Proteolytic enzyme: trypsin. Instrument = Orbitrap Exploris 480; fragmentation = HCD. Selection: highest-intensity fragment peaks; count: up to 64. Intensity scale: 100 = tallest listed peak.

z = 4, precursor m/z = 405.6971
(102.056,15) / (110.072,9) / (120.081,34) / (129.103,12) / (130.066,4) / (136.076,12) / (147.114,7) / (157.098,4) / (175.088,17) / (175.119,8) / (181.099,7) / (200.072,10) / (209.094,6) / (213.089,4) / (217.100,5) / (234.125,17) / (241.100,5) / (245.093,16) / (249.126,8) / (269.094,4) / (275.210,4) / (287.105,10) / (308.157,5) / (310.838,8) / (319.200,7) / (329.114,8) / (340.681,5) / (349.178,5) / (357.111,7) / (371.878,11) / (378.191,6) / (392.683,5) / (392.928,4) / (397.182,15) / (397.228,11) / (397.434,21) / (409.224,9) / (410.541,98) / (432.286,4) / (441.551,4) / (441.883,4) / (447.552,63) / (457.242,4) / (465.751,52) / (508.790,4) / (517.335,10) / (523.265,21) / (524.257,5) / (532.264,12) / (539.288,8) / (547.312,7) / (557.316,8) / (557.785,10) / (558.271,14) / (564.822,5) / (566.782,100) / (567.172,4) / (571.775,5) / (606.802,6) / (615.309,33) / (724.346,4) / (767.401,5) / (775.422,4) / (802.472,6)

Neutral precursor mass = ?
1618.759 Da, the result of (m/z minus 1.00728) times 4.

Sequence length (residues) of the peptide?
Number of residues: 13.

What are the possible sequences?
NFEPSDHLRDYAR 0.99

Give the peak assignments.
{"102.056": "immonium E", "110.072": "immonium H", "120.081": "immonium F", "136.076": "immonium Y", "175.119": "y1", "234.125": "a2", "245.093": "b2-NH3", "308.157": "y10⁴⁺", "310.838": "y7³⁺", "340.681": "y5²⁺", "349.178": "y8³⁺", "378.191": "y9³⁺", "409.224": "y3", "410.541": "y10³⁺", "457.242": "y7-NH3²⁺", "465.751": "y7²⁺", "523.265": "y8²⁺", "558.271": "y9-NH3²⁺", "566.782": "y9²⁺", "606.802": "y10-NH3²⁺", "615.309": "y10²⁺", "775.422": "y6-H2O"}